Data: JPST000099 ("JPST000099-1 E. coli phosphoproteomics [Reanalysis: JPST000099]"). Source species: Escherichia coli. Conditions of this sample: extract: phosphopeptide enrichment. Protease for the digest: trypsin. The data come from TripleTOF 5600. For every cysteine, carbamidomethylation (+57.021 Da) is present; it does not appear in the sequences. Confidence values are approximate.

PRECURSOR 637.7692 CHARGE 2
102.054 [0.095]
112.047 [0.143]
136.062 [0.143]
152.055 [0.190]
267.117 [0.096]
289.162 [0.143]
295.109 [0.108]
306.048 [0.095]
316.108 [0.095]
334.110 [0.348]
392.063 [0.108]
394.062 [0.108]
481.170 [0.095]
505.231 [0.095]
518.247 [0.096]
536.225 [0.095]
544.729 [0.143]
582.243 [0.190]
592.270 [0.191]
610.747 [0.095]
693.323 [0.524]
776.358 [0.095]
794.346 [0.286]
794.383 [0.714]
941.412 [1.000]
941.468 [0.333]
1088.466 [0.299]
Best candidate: DAM[Oxidation]FTTSSENR (confidence 99%)
Elemental formula: C50H79N15O22S | Monoisotopic mass: 1273.5245 Da | Mass error: -0.5 ppm | Share of listed intensity explained: 36% | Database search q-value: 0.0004 | Source protein: Threonine--tRNA ligase (thrS, Q8XE27) | Precursor neutral mass: 1273.524 Da
Peaks accounted for: 289.162 [y2], 505.231 [y4], 592.270 [y5], 693.323 [y6], 1088.466 [y9], 544.729 [y9++], 334.110 [b3], 481.170 [b4], 776.358 [y7-H2O], 536.225 [y9-NH3++], 102.054 [imm(E)]